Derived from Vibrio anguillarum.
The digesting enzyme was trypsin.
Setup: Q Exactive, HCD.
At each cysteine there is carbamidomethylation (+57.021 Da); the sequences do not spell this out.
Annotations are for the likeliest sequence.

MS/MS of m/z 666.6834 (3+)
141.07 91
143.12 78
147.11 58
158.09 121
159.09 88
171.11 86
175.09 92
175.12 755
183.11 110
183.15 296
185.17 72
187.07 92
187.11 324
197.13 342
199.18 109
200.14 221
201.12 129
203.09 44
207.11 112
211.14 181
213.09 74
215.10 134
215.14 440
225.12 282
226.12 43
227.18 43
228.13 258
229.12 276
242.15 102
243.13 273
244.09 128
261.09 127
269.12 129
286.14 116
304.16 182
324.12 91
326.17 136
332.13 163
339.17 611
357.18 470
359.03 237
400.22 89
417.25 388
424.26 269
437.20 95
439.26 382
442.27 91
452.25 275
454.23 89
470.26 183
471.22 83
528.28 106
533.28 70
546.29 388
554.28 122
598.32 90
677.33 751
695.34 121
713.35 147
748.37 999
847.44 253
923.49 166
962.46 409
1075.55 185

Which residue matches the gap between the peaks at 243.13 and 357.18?
With a residue mass of 114.04, asparagine (N) matches the gap of 114.05.

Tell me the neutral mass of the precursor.
1997.028 Da. Working: subtract the proton mass 1.00728 from the m/z, then multiply by 3.

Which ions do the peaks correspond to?
y_1 175.12
y_2 304.16
y_3 417.25
y_4 546.29
y_5 677.33
y_5^2 339.17
y_6 748.37
y_7 847.44
y_8 962.46
y_9 1075.55
b_2 243.13
b_3 357.18
b_4 470.26
b_5 598.32
b_6 713.35
b_8 923.49
y_1-NH3 158.09
y_3-NH3 400.22
y_4-H2O 528.28
b_2-H2O 225.12
b_4-H2O 452.25
b_6-H2O 695.34
a_2 215.14
a_4 442.27
int. VA-CO 143.12
int. VA 171.11
int. AM-CO 175.09
int. PL-CO 183.15
int. DV-CO 187.11
int. LL-CO 199.18
int. LN-CO 200.14
int. LD-CO 201.12
int. AM 203.09
int. PL 211.14
int. DP 213.09
int. DV 215.10
int. LL 227.18
int. LN 228.13
int. LD 229.12
int. IQ 242.15
int. QD 244.09
int. ME 261.09
int. DVA 286.14
int. DPL 326.17
int. AME 332.13
int. DPLL 439.26
int. IQDP 454.23
int. NIQD 471.22

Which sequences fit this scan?
ELNIQDPLLDVAMELER
P(correct): 99%

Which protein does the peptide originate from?
Citrate synthase (EAY07_04315, A0AAW4ACJ3), residues 329 to 345 (other genes whose proteins hold it: 2).

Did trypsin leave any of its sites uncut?
No.